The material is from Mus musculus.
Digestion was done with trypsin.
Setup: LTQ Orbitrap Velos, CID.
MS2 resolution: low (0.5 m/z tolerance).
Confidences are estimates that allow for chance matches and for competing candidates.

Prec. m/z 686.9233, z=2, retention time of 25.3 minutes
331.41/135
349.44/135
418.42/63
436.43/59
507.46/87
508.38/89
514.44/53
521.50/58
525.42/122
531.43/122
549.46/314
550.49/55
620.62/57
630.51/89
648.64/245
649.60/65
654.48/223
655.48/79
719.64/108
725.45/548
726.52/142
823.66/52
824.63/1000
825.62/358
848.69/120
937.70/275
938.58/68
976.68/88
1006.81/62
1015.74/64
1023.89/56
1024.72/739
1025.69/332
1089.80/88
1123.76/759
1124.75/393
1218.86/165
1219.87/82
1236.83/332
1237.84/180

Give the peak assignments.
y4 = 525.42; y5 +E = 654.48; y6 +A = 725.45; y7 +V = 824.63; y8 +I = 937.70; y9 +S = 1024.72; y10 +V = 1123.76; y11 +L = 1236.83; b3 +K(+8)LV = 349.44; b4 +S = 436.43; b5 +I = 549.46; b6 +V = 648.64; b7 +A = 719.64; b8 +E = 848.69; b9 +Q = 976.68; b10 +L = 1089.80; b11 +E = 1218.86; y4-H2O = 507.46; y4-NH3 = 508.38; y9-H2O = 1006.81; b3-H2O = 331.41; b4-H2O = 418.42; b5-H2O = 531.43; b6-H2O = 630.51; a5 = 521.50; a6 = 620.62; b5 iso1 = 550.49; b6 iso1 = 649.60; y5 iso1 = 655.48; y6 iso1 = 726.52; y7 iso1 = 825.62; y8 iso1 = 938.58; y9 iso1 = 1025.69; y10 iso1 = 1124.75; y11 iso1 = 1237.84

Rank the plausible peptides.
K(+8)LVSIVAEQLEK(+8) (very strong, 99%)

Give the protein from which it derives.
UDP-N-acetylglucosamine--peptide N-acetylglucosaminyltransferase 110 kDa subunit (Ogt, Q8CGY8), residues 488 to 499.

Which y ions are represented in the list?
y4, y5, y6, y7, y8, y9, y10 and y11.